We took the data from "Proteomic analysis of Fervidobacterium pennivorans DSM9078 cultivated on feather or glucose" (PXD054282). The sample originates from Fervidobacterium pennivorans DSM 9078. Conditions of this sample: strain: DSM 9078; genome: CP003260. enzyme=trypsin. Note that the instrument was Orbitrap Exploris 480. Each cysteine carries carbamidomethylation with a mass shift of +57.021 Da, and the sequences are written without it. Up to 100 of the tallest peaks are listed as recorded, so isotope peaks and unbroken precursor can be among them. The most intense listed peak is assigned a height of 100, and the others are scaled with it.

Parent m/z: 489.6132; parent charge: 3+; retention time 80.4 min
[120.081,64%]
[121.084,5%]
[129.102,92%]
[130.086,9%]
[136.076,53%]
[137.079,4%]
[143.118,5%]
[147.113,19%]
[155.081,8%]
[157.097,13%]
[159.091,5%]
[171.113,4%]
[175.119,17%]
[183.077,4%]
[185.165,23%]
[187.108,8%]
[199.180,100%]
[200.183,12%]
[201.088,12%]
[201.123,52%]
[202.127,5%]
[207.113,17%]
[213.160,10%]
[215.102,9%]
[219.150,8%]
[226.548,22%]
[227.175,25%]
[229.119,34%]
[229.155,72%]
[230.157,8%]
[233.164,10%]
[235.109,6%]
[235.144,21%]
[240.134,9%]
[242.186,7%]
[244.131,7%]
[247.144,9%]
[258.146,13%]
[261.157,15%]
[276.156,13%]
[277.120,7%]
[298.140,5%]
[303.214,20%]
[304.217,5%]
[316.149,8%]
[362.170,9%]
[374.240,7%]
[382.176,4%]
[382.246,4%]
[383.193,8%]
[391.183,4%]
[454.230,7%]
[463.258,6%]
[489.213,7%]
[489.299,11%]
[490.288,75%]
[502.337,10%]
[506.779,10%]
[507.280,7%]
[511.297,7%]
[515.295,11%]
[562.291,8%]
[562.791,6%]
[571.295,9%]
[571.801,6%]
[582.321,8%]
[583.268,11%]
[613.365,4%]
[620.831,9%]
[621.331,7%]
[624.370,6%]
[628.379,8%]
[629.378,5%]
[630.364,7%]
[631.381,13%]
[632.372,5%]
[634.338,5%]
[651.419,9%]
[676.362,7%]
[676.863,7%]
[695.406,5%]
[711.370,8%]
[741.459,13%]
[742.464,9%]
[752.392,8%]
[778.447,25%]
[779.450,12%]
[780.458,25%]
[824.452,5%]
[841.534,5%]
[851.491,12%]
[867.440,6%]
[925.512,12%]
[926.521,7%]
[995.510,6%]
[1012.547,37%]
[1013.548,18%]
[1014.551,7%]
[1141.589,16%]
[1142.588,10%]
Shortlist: {"LIVESFFEKLNK": "99%"}
Molecular formula: C70H111N15O19
Precursor error: -0.2 ppm
Explained intensity: 43%
Bond coverage: 10 of 11
Protein: Thiamine thiazole synthase (thi4, H9UB76)
Residues: 10-21
Observed mass: 1465.818 Da
Fragment assignments:
* 120.081 = F immonium
* 121.084 = F immonium iso1
* 129.102 = y1-H2O
* 130.086 = y1-NH3
* 147.113 = y1
* 199.180 = a2
* 200.183 = a2 iso1
* 227.175 = b2
* 244.131 = y2-NH3
* 261.157 = y2
* 298.140 = internal-VES-H2O
* 316.149 = internal-VES
* 374.240 = y3
* 382.176 = internal-SFF
* 463.258 = y7^2+
* 502.337 = y4
* 506.779 = y8^2+
* 507.280 = y8^2+ iso1
* 562.291 = y9-H2O^2+
* 562.791 = y9-H2O^2+ iso1
* 571.295 = y9^2+
* 571.801 = y9^2+ iso1
* 613.365 = y5-H2O
* 620.831 = y10^2+
* 621.331 = y10^2+ iso1
* 631.381 = y5
* 778.447 = y6
* 779.450 = y6 iso1
* 925.512 = y7
* 926.521 = y7 iso1
* 995.510 = y8-NH3
* 1012.547 = y8
* 1013.548 = y8 iso1
* 1014.551 = y8 iso2
* 1141.589 = y9
* 1142.588 = y9 iso1